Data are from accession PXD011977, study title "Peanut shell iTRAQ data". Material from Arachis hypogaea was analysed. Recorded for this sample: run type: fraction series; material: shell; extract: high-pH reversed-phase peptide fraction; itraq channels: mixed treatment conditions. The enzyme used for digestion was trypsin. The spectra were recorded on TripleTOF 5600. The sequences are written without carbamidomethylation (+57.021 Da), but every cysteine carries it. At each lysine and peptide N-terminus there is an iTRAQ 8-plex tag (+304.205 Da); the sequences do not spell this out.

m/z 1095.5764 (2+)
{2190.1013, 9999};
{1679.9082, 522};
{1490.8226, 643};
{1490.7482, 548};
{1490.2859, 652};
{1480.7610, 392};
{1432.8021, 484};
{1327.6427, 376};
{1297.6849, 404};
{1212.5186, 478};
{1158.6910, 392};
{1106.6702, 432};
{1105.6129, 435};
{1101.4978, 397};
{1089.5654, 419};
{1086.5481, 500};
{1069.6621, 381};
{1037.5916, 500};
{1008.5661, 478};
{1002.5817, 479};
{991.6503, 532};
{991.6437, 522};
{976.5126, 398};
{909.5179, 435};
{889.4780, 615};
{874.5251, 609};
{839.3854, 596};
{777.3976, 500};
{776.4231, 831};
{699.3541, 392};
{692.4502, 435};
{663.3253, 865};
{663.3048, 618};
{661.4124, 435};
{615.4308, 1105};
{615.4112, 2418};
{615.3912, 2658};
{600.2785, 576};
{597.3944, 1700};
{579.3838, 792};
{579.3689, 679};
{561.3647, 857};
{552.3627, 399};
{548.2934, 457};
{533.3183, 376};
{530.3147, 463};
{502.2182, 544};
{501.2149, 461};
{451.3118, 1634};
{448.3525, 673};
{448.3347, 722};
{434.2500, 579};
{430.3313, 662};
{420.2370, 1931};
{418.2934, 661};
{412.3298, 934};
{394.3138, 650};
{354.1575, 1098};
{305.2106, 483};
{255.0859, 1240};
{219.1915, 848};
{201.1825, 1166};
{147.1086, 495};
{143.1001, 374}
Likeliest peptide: ENDSLLIFDEVMTGFR (prob. 90%)
Mods: only the fixed ones | Elemental formula: C90[13C]7H152N23[15N]O31S | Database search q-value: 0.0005 | Species: Arachis hypogaea | Precursor neutral mass: 2189.138 Da
Ion assignments: tag ion at 305.21, b1 at 434.25, b2 at 548.29, b3 at 663.33, b6 at 976.51, precursor-H2O²⁺ at 1086.55, y9 at 1101.50, y11 at 1327.64, b10 at 1480.76, precursor at 2190.10